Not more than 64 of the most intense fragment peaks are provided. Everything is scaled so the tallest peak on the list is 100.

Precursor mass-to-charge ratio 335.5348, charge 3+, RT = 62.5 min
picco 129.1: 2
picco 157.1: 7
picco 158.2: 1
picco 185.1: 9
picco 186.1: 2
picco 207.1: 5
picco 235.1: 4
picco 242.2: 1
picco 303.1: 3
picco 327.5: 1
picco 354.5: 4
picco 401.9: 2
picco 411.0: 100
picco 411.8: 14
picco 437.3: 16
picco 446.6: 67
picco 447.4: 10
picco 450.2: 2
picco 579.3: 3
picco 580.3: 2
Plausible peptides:
#1 IALKEFGAR	0.99
Precursor error: +1.1 ppm | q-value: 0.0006 | Neutral mass: 1003.583 Da | Stretches of unproven order: G7-R9
Fragment matches: 185.1 [b2]; 303.1 [y3]; 354.5 [y6^2]; 401.9 [y7-H2O^2]; 411.0 [y7^2]; 437.3 [y8-H2O^2]; 446.6 [y8^2]; 450.2 [y4]; 579.3 [y5]

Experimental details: The proteins were cleaved with trypsin. Setup: LTQ Orbitrap, CID. MS2 resolution: low (0.5 m/z tolerance).